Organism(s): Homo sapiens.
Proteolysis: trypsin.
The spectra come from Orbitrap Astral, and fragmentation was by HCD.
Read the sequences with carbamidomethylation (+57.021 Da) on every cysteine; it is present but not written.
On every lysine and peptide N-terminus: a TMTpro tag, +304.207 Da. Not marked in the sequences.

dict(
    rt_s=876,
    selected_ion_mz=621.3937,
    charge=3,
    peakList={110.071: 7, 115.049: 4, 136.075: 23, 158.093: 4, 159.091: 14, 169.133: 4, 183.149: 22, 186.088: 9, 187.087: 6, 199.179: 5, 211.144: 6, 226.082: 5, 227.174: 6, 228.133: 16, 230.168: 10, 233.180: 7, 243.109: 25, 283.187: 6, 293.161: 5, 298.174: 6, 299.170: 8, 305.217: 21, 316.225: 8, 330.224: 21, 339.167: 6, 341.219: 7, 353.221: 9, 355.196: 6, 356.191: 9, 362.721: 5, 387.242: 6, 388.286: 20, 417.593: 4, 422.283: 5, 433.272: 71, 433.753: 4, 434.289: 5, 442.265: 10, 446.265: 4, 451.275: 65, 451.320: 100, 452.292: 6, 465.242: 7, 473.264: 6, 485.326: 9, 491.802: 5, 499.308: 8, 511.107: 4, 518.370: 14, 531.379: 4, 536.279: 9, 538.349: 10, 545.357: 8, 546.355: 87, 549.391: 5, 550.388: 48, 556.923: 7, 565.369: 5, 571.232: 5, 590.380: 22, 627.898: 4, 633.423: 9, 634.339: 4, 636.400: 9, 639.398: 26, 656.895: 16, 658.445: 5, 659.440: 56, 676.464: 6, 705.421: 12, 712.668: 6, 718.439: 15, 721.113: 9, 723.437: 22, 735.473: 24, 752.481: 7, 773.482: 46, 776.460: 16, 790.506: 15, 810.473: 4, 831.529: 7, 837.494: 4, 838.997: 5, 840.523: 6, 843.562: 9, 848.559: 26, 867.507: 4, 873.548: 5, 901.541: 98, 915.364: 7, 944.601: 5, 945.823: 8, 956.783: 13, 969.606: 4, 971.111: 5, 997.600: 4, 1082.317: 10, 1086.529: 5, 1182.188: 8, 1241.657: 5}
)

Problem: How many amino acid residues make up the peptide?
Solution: Number of residues: 11.

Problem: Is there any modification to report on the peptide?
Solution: Nope.

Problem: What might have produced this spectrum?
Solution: QLLNQILNAVK
Conf.: confident
Close rivals: none found

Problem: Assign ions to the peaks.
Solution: internal-NA-CO = 158.093, internal-NA = 186.088, internal-LL-CO = 199.179, internal-LL = 227.174, internal-LN = 228.133, internal-NQ = 243.109, internal-LNA = 299.170, cleaved tag = 305.217, internal-LLN = 341.219, internal-LNQ = 356.191, b1 = 433.272, y1-NH3 = 434.289, y1 = 451.320, b2 = 546.355, y2 = 550.388, b3 = 659.440, y4-NH3 = 718.439, y4 = 735.473, b4 = 773.482, y5-NH3 = 831.529, y5 = 848.559, a5 = 873.548, b5 = 901.541, y6-NH3 = 944.601, b6-NH3 = 997.600
Further peaks fit a co-eluting peptide: FLASVSTVLTSK [z=3] - y2 = 538.349, b2 = 565.369, b3 = 636.400, y3 = 639.398, b4 = 723.437, y4 = 752.481